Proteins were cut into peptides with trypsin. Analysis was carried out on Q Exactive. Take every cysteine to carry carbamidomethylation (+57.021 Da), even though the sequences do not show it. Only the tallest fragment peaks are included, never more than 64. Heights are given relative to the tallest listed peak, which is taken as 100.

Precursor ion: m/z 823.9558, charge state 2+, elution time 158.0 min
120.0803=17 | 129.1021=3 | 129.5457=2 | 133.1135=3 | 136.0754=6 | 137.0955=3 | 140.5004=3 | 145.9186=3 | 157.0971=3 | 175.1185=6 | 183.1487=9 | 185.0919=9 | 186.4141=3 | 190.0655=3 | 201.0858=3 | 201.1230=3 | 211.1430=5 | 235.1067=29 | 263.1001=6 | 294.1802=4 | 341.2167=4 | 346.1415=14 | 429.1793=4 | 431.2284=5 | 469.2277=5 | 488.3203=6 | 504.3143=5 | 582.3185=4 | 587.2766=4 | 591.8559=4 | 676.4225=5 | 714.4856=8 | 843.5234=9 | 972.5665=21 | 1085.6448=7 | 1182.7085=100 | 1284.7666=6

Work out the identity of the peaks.
imm(F) (120.0803) | y1 (175.1185) | internal-PL-CO (183.1487) | internal-TV (201.1230) | internal-PL (211.1430) | a2 (235.1067) | b2 (263.1001) | b3-H2O (346.1415) | internal-PLEE (469.2277) | y4 (488.3203) | y10++ (591.8559) | y6 (714.4856) | y7 (843.5234) | y8 (972.5665) | y9 (1085.6448) | y10 (1182.7085)

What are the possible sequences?
DFTTPLEELLTVLR (near certain)

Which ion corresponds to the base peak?
Identity of m/z 1182.7085: y10 - the last 10 residues (PLEELLTVLR), charge 1+.

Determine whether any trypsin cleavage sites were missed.
None were missed.

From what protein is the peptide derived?
VPS8 (MEDL_35879, A0A8S3SWK7), residues 45 to 58 (not unique: other genes encoding it, 1).